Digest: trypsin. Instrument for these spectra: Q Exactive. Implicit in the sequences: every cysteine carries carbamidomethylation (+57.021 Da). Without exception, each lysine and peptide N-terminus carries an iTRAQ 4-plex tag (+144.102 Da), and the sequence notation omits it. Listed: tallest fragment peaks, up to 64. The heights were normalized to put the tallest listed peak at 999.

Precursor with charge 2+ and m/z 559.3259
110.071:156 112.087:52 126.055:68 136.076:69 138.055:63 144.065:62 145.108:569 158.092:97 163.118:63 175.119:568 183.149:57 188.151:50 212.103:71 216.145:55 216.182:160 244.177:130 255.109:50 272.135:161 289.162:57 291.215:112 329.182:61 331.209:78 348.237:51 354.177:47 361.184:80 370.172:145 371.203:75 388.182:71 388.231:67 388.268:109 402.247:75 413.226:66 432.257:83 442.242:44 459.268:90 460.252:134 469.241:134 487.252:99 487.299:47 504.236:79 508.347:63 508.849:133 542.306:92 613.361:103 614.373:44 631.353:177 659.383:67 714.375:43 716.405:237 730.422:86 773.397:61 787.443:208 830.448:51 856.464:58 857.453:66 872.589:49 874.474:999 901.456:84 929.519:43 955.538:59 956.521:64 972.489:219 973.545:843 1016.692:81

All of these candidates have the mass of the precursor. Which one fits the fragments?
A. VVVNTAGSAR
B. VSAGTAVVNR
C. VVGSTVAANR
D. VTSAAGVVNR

Pick B, VSAGTAVVNR. Looking at matched b and y ions, we get 3 for A, 14 for B, 6 for C and 9 for D.

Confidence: secure, 99%
Explained peaks:
874.474	y9+
145.108	whole tag
175.119	y1+
716.405	y7+
787.443	y8+
631.353	b6+
272.135	y2-NH3+
216.182	a1+
244.177	b1+
158.092	y1-NH3+
542.306	b5-H2O+
459.268	b4+
730.422	b7+
331.209	b2+
371.203	y3-NH3+
402.247	b3+
659.383	y6+
388.231	y3+
857.453	y9-NH3+
329.182	internal GTAV
856.464	y9-H2O+
289.162	y2+
112.087	Imm-R-NH3
487.299	y4+